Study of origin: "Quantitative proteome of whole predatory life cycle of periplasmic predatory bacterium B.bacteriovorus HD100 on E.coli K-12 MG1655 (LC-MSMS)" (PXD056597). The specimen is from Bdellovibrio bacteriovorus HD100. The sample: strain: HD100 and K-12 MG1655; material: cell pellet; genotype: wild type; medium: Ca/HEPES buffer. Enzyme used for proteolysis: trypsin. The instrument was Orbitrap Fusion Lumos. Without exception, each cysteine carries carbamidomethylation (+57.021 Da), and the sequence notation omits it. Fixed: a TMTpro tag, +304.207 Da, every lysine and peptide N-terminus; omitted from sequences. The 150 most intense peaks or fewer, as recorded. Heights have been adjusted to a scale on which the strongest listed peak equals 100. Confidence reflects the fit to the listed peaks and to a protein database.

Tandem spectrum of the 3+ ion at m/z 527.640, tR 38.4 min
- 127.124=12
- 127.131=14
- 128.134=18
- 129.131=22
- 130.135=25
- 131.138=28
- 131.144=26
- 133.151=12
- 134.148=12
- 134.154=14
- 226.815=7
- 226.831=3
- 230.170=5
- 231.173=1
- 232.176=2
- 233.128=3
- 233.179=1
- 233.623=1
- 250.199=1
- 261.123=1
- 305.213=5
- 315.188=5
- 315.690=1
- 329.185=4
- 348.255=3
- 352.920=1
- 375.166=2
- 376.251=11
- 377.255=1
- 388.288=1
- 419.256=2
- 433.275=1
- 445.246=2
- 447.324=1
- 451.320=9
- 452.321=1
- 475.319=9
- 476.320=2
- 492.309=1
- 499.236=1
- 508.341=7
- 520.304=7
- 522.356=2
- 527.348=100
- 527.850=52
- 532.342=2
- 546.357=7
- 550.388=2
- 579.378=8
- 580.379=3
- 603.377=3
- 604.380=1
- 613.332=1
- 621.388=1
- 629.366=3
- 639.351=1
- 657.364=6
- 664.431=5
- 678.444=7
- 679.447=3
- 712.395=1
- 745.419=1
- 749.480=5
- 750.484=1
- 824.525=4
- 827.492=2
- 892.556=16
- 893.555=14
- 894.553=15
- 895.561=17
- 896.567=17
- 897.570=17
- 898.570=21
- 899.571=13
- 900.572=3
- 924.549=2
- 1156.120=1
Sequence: NTHPYNVK, near certain
Chemical formula: C59[13C]14H115N15[15N]4O19
Calculated monoisotopic mass: 1579.8968 Da
Explained intensity: 37%
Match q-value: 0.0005
Source protein: Transglycosylase SLT domain-containing protein (Bd0645, Q6MQ40)
Taxon: Bdellovibrio bacteriovorus
Precursor neutral mass: 1579.898 Da
Stretches of unproven order: none
Fragment ions: 127.124 is reporter ion, 127.131 is reporter ion, 128.134 is reporter ion, 129.131 is reporter ion, 130.135 is reporter ion, 131.138 is reporter ion, 131.144 is reporter ion, 133.151 is reporter ion, 134.148 is reporter ion, 134.154 is reporter ion, 305.213 is intact tag, 329.185 is b3^2, 375.166 is int(PYN), 419.256 is b1, 451.320 is y1, 452.321 is y1 M+1, 492.309 is a2, 520.304 is b2, 550.388 is y2, 629.366 is a3, 639.351 is b3-H2O, 657.364 is b3, 664.431 is y3, 827.492 is y4, 924.549 is y5